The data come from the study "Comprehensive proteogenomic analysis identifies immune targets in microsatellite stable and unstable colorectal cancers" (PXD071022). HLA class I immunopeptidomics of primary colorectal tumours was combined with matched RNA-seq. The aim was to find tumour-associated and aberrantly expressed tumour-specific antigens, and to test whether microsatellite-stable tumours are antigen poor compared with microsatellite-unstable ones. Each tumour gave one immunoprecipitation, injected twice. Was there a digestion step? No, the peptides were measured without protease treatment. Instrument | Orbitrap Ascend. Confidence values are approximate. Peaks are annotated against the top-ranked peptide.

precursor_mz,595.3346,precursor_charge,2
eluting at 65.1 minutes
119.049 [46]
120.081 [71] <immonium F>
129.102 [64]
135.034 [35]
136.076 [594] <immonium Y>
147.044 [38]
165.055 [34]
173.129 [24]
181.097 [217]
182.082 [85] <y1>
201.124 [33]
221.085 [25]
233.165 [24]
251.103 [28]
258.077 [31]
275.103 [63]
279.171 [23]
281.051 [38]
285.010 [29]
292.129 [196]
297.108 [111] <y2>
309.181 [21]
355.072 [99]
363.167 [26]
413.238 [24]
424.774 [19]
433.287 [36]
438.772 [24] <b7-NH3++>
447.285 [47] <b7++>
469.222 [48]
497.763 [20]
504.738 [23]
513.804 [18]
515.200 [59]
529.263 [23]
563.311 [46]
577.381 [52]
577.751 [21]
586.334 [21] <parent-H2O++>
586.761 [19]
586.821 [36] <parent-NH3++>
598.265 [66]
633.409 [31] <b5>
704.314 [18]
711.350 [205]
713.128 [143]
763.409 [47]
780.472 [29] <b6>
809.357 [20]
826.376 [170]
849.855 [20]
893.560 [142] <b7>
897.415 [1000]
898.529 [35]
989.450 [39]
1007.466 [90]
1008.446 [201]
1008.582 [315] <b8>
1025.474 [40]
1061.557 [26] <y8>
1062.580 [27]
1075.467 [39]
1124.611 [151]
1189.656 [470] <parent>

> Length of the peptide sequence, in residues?
Peptide length = 9 residues.

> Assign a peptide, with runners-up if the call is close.
KKKFTFIDY [0.99]
Probably co-isolated: YQADIERMY (2+, m/z 594.77): b2 292.129, b3 363.167, y3 469.222, y4 598.265, y5 711.350, y6 826.376, y7 897.415, b8 1007.466, y8 1025.474